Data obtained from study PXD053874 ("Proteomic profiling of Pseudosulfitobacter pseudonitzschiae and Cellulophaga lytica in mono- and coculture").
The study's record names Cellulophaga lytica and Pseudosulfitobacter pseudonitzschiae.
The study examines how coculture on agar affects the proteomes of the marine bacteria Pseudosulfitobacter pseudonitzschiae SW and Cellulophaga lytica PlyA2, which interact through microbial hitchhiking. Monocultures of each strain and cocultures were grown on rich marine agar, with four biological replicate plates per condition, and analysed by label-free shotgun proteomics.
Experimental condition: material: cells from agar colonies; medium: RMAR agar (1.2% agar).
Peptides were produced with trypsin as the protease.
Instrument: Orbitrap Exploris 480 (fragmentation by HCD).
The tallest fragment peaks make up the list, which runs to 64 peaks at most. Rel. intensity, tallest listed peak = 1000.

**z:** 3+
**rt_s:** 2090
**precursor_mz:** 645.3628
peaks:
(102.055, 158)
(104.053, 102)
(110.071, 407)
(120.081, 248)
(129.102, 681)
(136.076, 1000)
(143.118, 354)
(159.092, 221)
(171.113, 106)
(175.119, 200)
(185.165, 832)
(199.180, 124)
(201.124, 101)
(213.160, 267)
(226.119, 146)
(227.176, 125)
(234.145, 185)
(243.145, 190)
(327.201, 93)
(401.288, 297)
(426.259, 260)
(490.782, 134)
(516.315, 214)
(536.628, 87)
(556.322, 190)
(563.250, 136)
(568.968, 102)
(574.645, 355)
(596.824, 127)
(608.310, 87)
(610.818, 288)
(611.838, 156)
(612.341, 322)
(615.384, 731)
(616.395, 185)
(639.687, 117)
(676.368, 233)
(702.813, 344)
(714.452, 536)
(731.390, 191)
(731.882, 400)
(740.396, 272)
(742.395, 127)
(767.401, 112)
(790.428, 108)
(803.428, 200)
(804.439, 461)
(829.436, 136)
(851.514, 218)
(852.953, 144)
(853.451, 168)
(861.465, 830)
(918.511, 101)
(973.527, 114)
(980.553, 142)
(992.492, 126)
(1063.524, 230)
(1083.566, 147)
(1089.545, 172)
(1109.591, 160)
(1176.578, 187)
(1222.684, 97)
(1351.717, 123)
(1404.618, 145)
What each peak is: y1 +R 175.119 | y3 +LL 401.288 | y4 +D 516.315 | y5 +V 615.384 | y6 +V 714.452 | y7 +H 851.514 | y7(2+) 426.259 | y8 +E 980.553 | y8(2+) 490.782 | y9 +E 1109.591 | y10 +L 1222.684 | y10(2+) 611.838 | y11 +E 1351.717 | y11(2+) 676.368 | y12(2+) +Q 740.396 | y13(2+) +K 804.439 | y13(3+) 536.628 | y14(2+) +N 861.465 | y14(3+) 574.645 | y15(3+) +I 612.341 | b2 +VI 213.160 | b3 +N 327.201 | b9 1083.566 | b10(2+) +H 610.818 | b13(2+) +VVD 767.401 | y12-H2O(2+) 731.390 | y12-NH3(2+) 731.882 | y14-NH3(2+) 852.953 | a2 185.165 | p-NH3(3+) 639.687 | internal LL-CO 199.180 | internal LL 227.176 | internal NK 243.145 | immonium E 102.055 | immonium H 110.071 | y14-NH3(2+) 13C 853.451
Candidate sequences:
1. VINKQELEEHVVDLLR [firm]
Elemental formula: C85H144N24O27 | Theoretical neutral mass: 1933.0633 Da | Share of listed intensity explained: 62% | Backbone bonds with an ion: 14 of 15 | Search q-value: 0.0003 | Source protein: Carbamoyl-phosphate synthase, large subunit (Celly_0164, F0RGH4) | Position in protein: 737-752 | Precursor neutral mass: 1933.067 Da